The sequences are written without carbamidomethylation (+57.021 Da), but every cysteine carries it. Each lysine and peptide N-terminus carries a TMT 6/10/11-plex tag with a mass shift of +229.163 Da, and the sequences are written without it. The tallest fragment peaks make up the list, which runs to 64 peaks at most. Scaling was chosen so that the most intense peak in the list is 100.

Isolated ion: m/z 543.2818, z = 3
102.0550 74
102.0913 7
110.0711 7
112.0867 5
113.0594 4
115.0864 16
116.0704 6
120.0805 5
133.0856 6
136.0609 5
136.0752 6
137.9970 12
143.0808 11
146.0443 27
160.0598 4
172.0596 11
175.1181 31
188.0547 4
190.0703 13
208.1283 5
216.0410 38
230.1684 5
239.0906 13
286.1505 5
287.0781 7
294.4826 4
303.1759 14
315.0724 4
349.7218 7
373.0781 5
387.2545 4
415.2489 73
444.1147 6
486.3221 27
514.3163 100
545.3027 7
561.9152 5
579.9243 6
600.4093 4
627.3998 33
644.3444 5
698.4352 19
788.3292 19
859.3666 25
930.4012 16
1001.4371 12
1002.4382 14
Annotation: y(1) at 175.1181 | y(2) at 303.1759 | y(4) at 545.3027 | y(5) at 788.3292 | y(6) at 859.3666 | y(7) at 930.4012 | y(8) at 1001.4371 | b(2) at 415.2489 | b(3) at 514.3163 | b(4) at 627.3998 | b(5) at 698.4352 | y(2)-NH3 at 286.1505 | a(2) at 387.2545 | a(3) at 486.3221 | int. AA-CO at 115.0864 | int. AA at 143.0808 | int. AY(ph)-CO at 287.0781 | int. AY(ph) at 315.0724 | int. Y(ph)E at 373.0781 | int. AY(ph)E at 444.1147 | Imm-E at 102.0550 | Imm-R-NH3 at 112.0867 | Imm-Y at 136.0752 | Imm-Y(ph) at 216.0410 | intact tag at 230.1684 | y(8) 13C at 1002.4382
What it could be: {"GQVLAAAY(ph)ELQR": "99%"}
Chemical formula: C66[13C]4H116N18[15N]O23P
Calculated monoisotopic mass: 1626.8334 Da
Precursor error: -6.0 ppm
Share of listed intensity explained: 78%
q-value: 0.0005

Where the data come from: The origin of the sample is Mus musculus. The enzyme used for digestion was trypsin. Fragmentation method: HCD.